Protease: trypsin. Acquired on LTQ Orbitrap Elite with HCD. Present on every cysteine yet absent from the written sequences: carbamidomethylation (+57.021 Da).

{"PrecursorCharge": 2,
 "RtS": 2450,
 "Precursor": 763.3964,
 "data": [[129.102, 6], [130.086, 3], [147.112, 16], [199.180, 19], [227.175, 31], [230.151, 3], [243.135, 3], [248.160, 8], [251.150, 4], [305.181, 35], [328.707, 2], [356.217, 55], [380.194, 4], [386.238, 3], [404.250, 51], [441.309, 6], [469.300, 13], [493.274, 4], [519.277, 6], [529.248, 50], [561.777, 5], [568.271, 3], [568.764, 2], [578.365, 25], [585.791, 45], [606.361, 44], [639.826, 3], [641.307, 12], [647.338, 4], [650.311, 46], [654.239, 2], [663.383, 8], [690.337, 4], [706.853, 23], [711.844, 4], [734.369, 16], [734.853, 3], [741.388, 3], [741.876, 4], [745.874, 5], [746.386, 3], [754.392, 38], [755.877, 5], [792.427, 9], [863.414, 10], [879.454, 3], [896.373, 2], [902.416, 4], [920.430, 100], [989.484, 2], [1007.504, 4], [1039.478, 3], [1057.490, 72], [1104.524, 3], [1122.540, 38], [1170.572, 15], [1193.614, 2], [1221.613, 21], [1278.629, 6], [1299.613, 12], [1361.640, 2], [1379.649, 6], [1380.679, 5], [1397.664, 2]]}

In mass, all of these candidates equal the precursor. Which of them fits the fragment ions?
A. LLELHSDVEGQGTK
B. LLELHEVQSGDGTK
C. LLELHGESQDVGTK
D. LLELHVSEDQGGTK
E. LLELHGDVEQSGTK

C, peptide LLELHGESQDVGTK.

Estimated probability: 99%
Annotated peaks: 129.102 [y_1-H2O], 130.086 [y_1-NH3], 147.112 [y_1], 199.180 [a_2], 227.175 [b_2], 230.151 [y_2-H2O], 243.135 [int(LE)], 248.160 [y_2], 251.150 [int(LH)], 305.181 [y_3], 356.217 [b_3], 380.194 [int(ELH)], 386.238 [y_4-H2O], 404.250 [y_4], 441.309 [a_4], 469.300 [b_4], 493.274 [int(LELH)], 519.277 [y_5], 529.248 [y_10²⁺], 561.777 [b_10²⁺], 578.365 [a_5], 585.791 [y_11²⁺], 606.361 [b_5], 641.307 [y_12-H2O²⁺], 647.338 [y_6], 650.311 [y_12²⁺], 663.383 [b_6], 690.337 [b_13²⁺], 706.853 [y_13²⁺], 734.369 [y_7], 754.392 [p-H2O²⁺], 792.427 [b_7], 863.414 [y_8], 879.454 [b_8], 902.416 [y_9-H2O], 920.430 [y_9], 1039.478 [y_10-H2O], 1057.490 [y_10], 1104.524 [b_10-H2O], 1122.540 [b_10], 1170.572 [y_11], 1193.614 [a_11], 1221.613 [b_11], 1278.629 [b_12], 1299.613 [y_12]